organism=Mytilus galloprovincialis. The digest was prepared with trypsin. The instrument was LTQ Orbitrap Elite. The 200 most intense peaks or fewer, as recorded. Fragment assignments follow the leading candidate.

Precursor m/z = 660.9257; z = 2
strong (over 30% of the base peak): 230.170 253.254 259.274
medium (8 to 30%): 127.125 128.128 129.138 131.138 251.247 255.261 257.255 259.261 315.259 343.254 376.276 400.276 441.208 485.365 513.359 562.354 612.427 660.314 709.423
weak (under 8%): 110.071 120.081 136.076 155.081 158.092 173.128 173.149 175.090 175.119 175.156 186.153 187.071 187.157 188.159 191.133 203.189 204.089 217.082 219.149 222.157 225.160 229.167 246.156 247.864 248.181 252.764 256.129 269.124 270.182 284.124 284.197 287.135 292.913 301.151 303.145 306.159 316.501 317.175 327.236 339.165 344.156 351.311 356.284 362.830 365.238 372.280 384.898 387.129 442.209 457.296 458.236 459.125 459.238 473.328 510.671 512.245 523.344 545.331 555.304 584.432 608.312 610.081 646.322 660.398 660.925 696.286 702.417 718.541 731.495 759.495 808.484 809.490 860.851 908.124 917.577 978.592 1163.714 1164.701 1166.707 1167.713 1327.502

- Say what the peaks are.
  y1 +K(tmt) (376.276), y2 +W (562.354), y3 +F (709.423), y4 +V (808.484), y6 +GL (978.592), b1 +(tmt)-L (343.254), b2 +G (400.276), b3 +L (513.359), b4 +V (612.427), b5 +F (759.495), y2-NH3 (545.331), a1 (315.259), a2 (372.280), a3 (485.365), a4 (584.432), parent++ (660.925), GLV internal (270.182), F immonium (120.081), whole tag (230.170), tag reporter (127.125), tag reporter (128.128), tag reporter (129.138), tag reporter (131.138), y4 isotope (809.490)

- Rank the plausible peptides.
  (tmt)-LGLVFWK(tmt) [very high, 99%]

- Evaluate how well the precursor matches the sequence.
  theoretical_mz=660.9258; error=-0.2 ppm.

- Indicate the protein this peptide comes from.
  Eukaryotic translation initiation factor 3 subunit A (MGAL_10B047468, A0A8B6EYI6), residues 279 to 285.